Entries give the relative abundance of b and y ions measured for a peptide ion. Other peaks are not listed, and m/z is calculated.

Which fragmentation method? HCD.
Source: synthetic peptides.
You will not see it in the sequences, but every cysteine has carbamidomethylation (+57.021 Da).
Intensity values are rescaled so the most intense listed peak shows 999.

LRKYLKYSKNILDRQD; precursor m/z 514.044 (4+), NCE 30
m/z 134.045 (I=43) <y1>
m/z 380.203 (I=87) <y6^2+>
m/z 401.769 (I=391) <b6^2+>
m/z 418.204 (I=130) <y3>
m/z 432.259 (I=217) <b10^3+>
m/z 469.954 (I=478) <b11^3+>
m/z 507.649 (I=174) <b12^3+>
m/z 526.816 (I=43) <b8^2+>
m/z 533.231 (I=782) <y4>
m/z 544.788 (I=130) <y9^2+>
m/z 590.864 (I=348) <b9^2+>
m/z 626.320 (I=304) <y10^2+>
m/z 646.315 (I=999) <y5>
m/z 647.885 (I=261) <b10^2+>
m/z 674.435 (I=130) <b5>
m/z 690.367 (I=130) <y11^2+>
m/z 704.427 (I=174) <b11^2+>
m/z 759.400 (I=261) <y6>
m/z 873.442 (I=87) <y7>

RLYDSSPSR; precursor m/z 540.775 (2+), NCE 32
m/z 175.119 (I=430) <y1>
m/z 359.204 (I=110) <y3>
m/z 533.268 (I=999) <y5>
m/z 548.283 (I=749) <b4>
m/z 635.315 (I=100) <b5>
m/z 648.295 (I=70) <y6>
m/z 722.347 (I=420) <b6>
m/z 811.358 (I=170) <y7>
m/z 906.432 (I=170) <b8>
m/z 924.442 (I=280) <y8>

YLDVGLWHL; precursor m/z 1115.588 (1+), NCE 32
m/z 269.161 (I=999) <y2>
m/z 277.155 (I=40) <b2>
m/z 392.182 (I=190) <b3>
m/z 455.240 (I=470) <y3>
m/z 491.250 (I=40) <b4>
m/z 548.271 (I=220) <b5>
m/z 568.324 (I=60) <y4>
m/z 625.346 (I=200) <y5>
m/z 661.356 (I=200) <b6>
m/z 724.414 (I=180) <y6>
m/z 839.441 (I=80) <y7>
m/z 847.435 (I=180) <b7>
m/z 952.525 (I=40) <y8>
m/z 984.494 (I=250) <b8>

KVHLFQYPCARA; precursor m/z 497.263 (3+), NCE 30
m/z 287.642 (I=430) <y5^2+>
m/z 313.195 (I=40) <b5^2+>
m/z 317.193 (I=50) <y3>
m/z 365.230 (I=40) <b3>
m/z 369.174 (I=40) <y6^2+>
m/z 377.224 (I=140) <b6^2+>
m/z 458.756 (I=100) <b7^2+>
m/z 477.224 (I=150) <y4>
m/z 478.314 (I=50) <b4>
m/z 574.277 (I=999) <y5>
m/z 625.382 (I=30) <b5>
m/z 737.340 (I=110) <y6>
m/z 753.441 (I=100) <b6>
m/z 865.398 (I=30) <y7>
m/z 916.504 (I=30) <b7>

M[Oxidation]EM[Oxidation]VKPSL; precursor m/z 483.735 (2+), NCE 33
m/z 132.102 (I=240) <y1>
m/z 219.134 (I=170) <y2>
m/z 277.085 (I=370) <b2>
m/z 316.187 (I=999) <y3>
m/z 345.696 (I=70) <y6^2+>
m/z 374.672 (I=20) <b6^2+>
m/z 410.218 (I=100) <y7^2+>
m/z 418.188 (I=30) <b7^2+>
m/z 424.121 (I=380) <b3>
m/z 444.282 (I=509) <y4>
m/z 523.189 (I=120) <b4>
m/z 543.350 (I=250) <y5>
m/z 690.385 (I=370) <y6>
m/z 819.428 (I=100) <y7>
m/z 835.369 (I=40) <b7>